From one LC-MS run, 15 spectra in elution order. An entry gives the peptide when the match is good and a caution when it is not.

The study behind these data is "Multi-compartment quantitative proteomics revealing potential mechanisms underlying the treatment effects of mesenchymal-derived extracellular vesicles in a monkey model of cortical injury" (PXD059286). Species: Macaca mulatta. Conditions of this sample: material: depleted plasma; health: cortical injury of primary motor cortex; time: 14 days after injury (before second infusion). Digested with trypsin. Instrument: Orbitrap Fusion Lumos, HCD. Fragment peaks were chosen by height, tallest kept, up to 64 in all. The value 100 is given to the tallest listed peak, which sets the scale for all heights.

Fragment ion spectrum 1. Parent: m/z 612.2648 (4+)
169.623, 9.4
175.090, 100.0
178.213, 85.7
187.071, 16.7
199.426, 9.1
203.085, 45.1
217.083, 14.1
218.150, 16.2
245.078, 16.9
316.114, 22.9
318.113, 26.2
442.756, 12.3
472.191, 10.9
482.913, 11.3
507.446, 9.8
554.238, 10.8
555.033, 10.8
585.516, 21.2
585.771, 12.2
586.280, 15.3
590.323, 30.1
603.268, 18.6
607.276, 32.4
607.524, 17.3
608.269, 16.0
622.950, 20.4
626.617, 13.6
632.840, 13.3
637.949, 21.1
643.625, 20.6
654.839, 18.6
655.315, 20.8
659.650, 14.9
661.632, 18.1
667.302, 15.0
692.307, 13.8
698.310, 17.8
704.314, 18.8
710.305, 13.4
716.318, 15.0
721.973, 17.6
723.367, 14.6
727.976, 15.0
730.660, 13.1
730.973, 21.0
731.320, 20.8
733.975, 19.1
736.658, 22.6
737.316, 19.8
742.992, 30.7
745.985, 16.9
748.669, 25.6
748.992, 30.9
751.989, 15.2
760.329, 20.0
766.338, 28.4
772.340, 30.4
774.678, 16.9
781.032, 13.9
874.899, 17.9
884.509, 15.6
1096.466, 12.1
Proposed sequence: none found

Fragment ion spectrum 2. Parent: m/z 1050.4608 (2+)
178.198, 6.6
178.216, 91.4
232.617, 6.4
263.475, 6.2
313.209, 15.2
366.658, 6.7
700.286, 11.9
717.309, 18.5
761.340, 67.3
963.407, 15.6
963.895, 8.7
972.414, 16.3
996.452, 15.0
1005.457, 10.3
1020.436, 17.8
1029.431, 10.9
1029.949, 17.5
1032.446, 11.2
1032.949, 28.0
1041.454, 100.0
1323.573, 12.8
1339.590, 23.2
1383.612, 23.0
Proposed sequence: RREC(cam)DNPAPQN(deam)GGASC(cam)PGR [60%]
Annotation:
761.340 y8
1383.612 y14
972.414 y18 2+
313.209 b2
717.309 b5
1339.590 b11
963.407 b18 2+
963.895 y18-NH3 2+
700.286 b5-NH3
1041.454 prec-H2O 2+

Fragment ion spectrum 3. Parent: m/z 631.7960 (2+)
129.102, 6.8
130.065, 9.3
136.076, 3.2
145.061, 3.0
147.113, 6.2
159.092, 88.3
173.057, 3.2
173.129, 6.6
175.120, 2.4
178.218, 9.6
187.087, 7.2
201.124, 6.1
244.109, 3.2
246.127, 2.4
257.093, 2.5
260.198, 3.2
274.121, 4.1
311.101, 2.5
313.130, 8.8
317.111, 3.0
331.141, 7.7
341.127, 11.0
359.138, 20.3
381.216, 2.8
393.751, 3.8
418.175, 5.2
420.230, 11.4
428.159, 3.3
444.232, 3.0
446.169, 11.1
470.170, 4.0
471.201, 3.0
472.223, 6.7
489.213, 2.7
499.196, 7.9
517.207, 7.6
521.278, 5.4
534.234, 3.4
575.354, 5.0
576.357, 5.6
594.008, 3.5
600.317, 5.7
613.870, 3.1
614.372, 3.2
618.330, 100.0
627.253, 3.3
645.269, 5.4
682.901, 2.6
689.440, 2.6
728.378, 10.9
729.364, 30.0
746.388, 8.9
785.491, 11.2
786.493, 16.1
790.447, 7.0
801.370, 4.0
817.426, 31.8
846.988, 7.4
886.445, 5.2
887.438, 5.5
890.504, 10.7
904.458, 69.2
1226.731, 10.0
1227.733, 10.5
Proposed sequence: N(deam)GWSAQPTC(cam)IK [99%]
Modifications: deamidation on N1 and carbamidomethylation on C9
Chemical formula: C54H83N15O18S
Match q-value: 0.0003
Annotation:
147.113 y1
260.198 y2
420.230 y3
521.278 y4
618.330 y5
746.388 y6
817.426 y7
904.458 y8
173.057 b2
359.138 b3
446.169 b4
517.207 b5
645.269 b6
129.102 y1-H2O
600.317 y5-H2O
728.378 y6-H2O
729.364 y6-NH3
886.445 y8-H2O
887.438 y8-NH3
341.127 b3-H2O
428.159 b4-H2O
499.196 b5-H2O
627.253 b6-H2O
145.061 a2
331.141 a3
418.175 a4
489.213 a5
244.109 internal-GW
246.127 internal-WS-CO
274.121 internal-WS
472.223 internal-PTC(cam)I
159.092 immonium W

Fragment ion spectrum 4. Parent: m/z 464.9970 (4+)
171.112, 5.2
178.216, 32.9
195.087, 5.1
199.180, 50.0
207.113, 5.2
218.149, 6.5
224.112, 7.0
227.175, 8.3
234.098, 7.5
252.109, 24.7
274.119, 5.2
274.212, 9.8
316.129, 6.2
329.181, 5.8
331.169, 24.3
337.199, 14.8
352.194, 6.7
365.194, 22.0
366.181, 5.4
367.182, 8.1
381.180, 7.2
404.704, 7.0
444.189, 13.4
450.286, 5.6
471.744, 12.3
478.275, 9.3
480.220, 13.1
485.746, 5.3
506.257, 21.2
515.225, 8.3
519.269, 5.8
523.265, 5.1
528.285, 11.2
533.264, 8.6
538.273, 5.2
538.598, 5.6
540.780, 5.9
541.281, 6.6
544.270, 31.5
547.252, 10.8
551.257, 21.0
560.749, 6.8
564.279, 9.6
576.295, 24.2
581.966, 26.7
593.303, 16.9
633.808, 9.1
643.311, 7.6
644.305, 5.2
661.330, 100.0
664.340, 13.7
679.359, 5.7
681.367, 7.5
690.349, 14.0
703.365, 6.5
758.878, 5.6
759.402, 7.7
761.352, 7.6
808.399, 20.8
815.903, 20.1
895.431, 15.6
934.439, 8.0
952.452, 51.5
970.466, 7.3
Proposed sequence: ILGGHLDAKGSFPW(diox)QAK [90%]
Modifications: dioxidation on W14
Chemical formula: C85H129N23O24
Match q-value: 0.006
Annotation:
218.149 y2
564.279 y4
661.330 y5
331.169 y5 2+
808.399 y6
404.704 y6 2+
895.431 y7
952.452 y8
540.780 y9 2+
576.295 y10 2+
633.808 y11 2+
690.349 y12 2+
758.878 y13 2+
506.257 y13 3+
815.903 y15 2+
544.270 y15 3+
581.966 y16 3+
227.175 b2
478.275 b5
329.181 y3-NH3
547.252 y4-NH3
644.305 y5-NH3
934.439 y8-H2O
199.180 a2
450.286 a5
171.112 internal-LG
195.087 internal-GH
252.109 internal-GGH
316.129 internal-PW(diox)
365.194 internal-LGGH
444.189 internal-PW(diox)Q
515.225 internal-PW(diox)QA
541.281 y9 2+ isotope

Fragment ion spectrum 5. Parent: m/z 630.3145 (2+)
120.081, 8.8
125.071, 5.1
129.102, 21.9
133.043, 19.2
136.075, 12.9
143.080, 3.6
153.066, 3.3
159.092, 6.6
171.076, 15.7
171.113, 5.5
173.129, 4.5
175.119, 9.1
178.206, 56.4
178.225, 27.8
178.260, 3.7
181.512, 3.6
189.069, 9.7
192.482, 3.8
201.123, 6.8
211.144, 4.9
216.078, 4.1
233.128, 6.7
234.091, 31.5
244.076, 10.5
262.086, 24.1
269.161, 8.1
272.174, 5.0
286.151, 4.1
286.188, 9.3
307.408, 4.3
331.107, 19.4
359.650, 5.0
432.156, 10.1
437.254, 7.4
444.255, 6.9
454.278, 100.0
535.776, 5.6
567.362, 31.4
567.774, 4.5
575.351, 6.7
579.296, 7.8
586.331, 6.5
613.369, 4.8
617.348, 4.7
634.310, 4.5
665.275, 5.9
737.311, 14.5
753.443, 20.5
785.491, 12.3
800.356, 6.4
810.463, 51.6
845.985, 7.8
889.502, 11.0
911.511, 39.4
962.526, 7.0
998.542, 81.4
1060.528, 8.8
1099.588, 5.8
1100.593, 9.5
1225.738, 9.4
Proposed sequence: C(cam)TSTGWIPAPR(me) [65%]
Annotation:
286.188 y2
454.278 y4
567.362 y5
753.443 y6
810.463 y7
911.511 y8
998.542 y9
1099.588 y10
262.086 b2
269.161 y2-NH3
437.254 y4-NH3
244.076 b2-H2O
331.107 b3-H2O
432.156 b4-H2O
133.043 a1
234.091 a2
211.144 internal-IP
159.092 immonium W

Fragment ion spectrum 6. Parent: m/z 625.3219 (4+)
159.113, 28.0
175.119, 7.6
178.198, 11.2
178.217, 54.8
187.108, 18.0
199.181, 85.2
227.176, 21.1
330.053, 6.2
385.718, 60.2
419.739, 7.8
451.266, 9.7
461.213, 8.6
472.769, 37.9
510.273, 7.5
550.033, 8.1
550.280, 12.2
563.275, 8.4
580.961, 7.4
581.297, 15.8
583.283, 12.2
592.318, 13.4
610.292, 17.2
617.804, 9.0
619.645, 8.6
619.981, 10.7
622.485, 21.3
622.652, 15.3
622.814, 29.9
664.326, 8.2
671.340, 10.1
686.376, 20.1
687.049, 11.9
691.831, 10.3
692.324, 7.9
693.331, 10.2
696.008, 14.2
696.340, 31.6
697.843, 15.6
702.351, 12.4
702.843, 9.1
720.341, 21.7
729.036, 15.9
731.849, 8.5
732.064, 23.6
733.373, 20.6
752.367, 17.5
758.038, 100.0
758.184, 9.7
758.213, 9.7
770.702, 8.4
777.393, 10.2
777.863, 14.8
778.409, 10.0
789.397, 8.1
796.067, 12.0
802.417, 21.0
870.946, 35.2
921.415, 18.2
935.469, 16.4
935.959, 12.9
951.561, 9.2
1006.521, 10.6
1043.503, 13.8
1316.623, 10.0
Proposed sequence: LISVDTEHSNIYLQN(deam)GPDRIGR [80%]; alternatively LISVDTEHSN(deam)IYLQNGPDRIGR [5%]
The doubt is over which residue is modified.
Annotation under the best match:
175.119 y1
385.718 y7 2+
802.417 y14 2+
870.946 y15 2+
580.961 y15 3+
935.469 y16 2+
1043.503 y18 2+
696.008 y18 3+
729.036 y19 3+
758.038 y20 3+
227.176 b2
199.181 a2
696.340 y18 3+ isotope

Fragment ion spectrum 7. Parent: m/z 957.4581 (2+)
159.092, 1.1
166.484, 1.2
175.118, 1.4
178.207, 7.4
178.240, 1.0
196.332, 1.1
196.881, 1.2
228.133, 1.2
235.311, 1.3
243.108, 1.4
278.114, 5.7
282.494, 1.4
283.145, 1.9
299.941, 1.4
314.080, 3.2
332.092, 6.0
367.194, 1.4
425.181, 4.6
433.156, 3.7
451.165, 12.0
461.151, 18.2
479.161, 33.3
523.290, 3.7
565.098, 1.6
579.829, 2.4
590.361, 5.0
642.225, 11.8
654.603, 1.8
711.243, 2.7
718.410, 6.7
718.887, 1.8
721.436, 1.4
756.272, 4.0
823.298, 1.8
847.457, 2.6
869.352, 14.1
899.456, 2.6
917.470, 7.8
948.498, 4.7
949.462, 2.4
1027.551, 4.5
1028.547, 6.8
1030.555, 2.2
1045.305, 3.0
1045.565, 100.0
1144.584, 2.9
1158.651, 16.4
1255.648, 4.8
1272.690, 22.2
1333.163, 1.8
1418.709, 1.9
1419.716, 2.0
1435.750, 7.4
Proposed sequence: C(pyrocam)STFYNLPTEQSSLRK [70%]
Annotation:
590.361 y5
718.410 y6
847.457 y7
948.498 y8
1045.565 y9
523.290 y9 2+
1158.651 y10
579.829 y10 2+
1272.690 y11
1435.750 y12
332.092 b3
479.161 b4
642.225 b5
756.272 b6
869.352 b7
1027.551 y9-H2O
1028.547 y9-NH3
1255.648 y11-NH3
1418.709 y12-NH3
314.080 b3-H2O
461.151 b4-H2O
451.165 a4
228.133 internal-NL
278.114 internal-YN
425.181 internal-FYN
1419.716 y12-NH3 isotope

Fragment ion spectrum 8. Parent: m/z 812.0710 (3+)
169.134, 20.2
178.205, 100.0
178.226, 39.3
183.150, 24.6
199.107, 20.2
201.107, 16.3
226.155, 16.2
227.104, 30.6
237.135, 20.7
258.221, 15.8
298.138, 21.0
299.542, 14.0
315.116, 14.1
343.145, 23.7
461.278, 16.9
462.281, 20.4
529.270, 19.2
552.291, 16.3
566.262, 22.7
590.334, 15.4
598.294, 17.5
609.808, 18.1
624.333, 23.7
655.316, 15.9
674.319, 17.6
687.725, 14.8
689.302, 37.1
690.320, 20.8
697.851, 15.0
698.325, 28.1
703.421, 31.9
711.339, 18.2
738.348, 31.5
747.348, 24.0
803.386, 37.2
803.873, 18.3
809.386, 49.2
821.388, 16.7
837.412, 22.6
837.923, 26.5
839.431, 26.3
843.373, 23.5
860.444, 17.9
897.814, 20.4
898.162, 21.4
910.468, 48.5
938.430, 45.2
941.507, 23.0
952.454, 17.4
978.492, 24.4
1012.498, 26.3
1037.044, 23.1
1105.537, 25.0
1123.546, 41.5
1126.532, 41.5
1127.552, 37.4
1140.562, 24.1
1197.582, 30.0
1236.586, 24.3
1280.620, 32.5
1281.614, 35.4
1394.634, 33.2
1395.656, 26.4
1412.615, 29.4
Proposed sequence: GSVLSRDYSGTIASEANTYLNSK isolated at M+1 [90%]
Modifications: none
Chemical formula: C103H165N29O39
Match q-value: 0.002
Annotation:
461.278 y4
624.333 y5
839.431 y7
910.468 y8
1126.532 y10
1197.582 y11
1123.546 b11
697.851 b14 2+
860.444 b8-H2O
1105.537 b11-H2O
609.808 b12-H2O 2+

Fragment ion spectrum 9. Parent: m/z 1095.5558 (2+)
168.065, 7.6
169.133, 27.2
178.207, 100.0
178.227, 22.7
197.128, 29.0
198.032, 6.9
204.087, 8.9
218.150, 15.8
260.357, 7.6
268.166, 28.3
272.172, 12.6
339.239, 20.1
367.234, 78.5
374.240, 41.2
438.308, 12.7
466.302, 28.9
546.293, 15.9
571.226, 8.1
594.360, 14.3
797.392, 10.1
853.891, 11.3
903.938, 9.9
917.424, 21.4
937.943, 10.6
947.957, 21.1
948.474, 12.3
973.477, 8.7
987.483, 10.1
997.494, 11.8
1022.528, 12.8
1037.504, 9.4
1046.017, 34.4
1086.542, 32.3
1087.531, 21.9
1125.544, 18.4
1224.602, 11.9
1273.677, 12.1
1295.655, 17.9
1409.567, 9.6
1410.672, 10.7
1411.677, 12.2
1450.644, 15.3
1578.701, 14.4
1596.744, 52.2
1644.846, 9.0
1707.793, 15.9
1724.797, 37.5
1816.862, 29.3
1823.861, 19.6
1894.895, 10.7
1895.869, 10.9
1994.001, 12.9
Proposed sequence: no confident match

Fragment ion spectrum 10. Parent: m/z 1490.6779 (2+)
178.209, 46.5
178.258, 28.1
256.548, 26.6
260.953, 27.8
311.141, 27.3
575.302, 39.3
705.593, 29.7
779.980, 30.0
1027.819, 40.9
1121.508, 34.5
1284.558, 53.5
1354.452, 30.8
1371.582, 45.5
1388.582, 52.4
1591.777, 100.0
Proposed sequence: AKFASNC(cam)C(cam)FTNSPPLYC(cam)GSEIDAELK isolated at M+1 [60%]
Annotation:
575.302 y5
1121.508 y10
1284.558 y11
1591.777 y14
1388.582 b12

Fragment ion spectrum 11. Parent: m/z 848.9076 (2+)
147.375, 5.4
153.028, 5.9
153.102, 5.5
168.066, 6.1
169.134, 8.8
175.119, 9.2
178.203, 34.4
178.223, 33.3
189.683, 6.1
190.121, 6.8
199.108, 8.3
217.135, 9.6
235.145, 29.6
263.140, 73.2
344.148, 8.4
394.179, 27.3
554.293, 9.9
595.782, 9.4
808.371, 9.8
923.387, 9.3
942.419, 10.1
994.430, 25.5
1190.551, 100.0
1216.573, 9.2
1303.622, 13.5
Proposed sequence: YVMLPVADQYN(-nh3)C(cam)IK [20%]; alternatively YVMLPVADQ(-nh3)YNC(cam)IK [15%]
The doubt is over which residue is modified.
Annotation under the best match:
808.371 y6
923.387 y7
994.430 y8
1190.551 y10
595.782 y10 2+
1303.622 y11
263.140 b2
394.179 b3
235.145 a2

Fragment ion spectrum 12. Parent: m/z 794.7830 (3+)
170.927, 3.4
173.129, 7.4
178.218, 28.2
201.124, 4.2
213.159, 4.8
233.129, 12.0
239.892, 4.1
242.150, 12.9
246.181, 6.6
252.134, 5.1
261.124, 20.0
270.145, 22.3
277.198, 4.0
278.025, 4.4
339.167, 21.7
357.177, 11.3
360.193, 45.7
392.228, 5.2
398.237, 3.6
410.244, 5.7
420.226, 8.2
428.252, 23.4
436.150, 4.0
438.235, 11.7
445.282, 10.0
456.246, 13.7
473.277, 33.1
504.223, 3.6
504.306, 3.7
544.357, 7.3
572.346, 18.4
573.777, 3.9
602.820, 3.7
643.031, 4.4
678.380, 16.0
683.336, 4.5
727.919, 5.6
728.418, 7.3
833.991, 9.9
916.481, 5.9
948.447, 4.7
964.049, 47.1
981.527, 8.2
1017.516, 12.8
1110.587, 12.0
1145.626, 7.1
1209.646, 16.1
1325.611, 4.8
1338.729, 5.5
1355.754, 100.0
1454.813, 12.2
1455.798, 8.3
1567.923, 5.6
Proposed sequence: S(-h2o)SLSVPYVIVPLKTGQQEVEVK [40%]; alternatively SS(-h2o)LSVPYVIVPLKTGQQEVEVK [40%]
The doubt is over which residue is modified.
Annotation under the best match:
246.181 y2
916.481 y8
1017.516 y9
1145.626 y10
1355.754 y12
678.380 y12 2+
1454.813 y13
727.919 y13 2+
833.991 y15 2+
964.049 y17 2+
270.145 b3
357.177 b4
456.246 b5
1338.729 y12-NH3
252.134 b3-H2O
339.167 b4-H2O
438.235 b5-H2O
242.150 a3
428.252 a5
173.129 internal-SL-CO
201.124 internal-SL
213.159 internal-VI
233.129 internal-PY-CO
261.124 internal-PY
360.193 internal-VPY
473.277 internal-PYVI
572.346 internal-PYVIV
728.418 y13 2+ isotope

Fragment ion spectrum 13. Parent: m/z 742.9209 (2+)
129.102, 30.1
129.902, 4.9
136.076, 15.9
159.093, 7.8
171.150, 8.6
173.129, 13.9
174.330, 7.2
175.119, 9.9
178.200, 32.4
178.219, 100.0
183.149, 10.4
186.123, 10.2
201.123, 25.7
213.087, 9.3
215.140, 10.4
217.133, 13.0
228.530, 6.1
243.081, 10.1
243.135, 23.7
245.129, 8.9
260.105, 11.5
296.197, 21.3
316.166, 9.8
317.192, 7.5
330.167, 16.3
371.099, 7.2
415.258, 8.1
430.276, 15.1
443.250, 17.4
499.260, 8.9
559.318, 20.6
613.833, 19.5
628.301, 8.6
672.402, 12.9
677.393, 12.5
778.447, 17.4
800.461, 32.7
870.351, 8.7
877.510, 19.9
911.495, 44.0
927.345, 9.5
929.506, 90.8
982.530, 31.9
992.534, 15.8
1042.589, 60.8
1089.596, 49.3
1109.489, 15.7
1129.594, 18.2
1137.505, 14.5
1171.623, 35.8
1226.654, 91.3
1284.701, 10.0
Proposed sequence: LSLEIEQLELQR(me) [55%]
Annotation:
317.192 y2
430.276 y3
559.318 y4
672.402 y5
800.461 y6
929.506 y7
1042.589 y8
1171.623 y9
1284.701 y10
201.123 b2
443.250 b4
911.495 y7-H2O
296.197 b3-H2O
173.129 a2
330.167 internal-SLE

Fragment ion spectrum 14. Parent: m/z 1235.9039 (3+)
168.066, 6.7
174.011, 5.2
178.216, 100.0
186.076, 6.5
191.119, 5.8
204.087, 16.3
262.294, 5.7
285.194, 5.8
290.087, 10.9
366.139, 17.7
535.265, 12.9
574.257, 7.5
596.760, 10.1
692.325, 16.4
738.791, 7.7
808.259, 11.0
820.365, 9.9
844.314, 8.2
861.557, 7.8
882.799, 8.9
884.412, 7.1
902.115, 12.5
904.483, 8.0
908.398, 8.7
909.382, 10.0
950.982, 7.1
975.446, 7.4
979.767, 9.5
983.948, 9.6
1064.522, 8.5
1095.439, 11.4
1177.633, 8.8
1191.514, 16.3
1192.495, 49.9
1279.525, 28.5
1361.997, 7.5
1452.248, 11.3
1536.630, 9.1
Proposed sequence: ADDKVYPGQQYTYLLLATEEQSPGEGDSN(deam)C(cam)VTR [55%]
Annotation:
535.265 y4
909.382 y8
1095.439 y10
1192.495 y11
1279.525 y12
1536.630 y14
692.325 b6

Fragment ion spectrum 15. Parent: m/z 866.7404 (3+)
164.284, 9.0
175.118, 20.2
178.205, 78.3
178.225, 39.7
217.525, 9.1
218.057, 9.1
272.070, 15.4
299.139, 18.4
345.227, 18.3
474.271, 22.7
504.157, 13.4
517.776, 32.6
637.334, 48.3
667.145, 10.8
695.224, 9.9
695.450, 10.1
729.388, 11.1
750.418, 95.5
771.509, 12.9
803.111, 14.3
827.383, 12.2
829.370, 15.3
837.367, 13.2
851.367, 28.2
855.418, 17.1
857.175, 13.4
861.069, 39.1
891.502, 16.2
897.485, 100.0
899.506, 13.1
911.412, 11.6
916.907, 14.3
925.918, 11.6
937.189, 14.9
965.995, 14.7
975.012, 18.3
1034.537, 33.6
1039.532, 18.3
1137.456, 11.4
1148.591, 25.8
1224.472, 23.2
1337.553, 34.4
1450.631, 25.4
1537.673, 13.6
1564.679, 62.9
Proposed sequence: C(cam)QSYESN(-nh3)RESLLNHFLYEVAR [50%]; alternatively C(cam)Q(-nh3)SYESNRESLLNHFLYEVAR [20%]
The doubt is over which residue is modified.
Annotation under the best match:
175.118 y1
345.227 y3
474.271 y4
637.334 y5
750.418 y6
897.485 y7
1034.537 y8
517.776 y8 2+
1148.591 y9
965.995 y16 2+
1224.472 b10
1337.553 b11
1450.631 b12
1564.679 b13
851.367 b14 2+
272.070 b2-NH3
861.069 prec-NH3 3+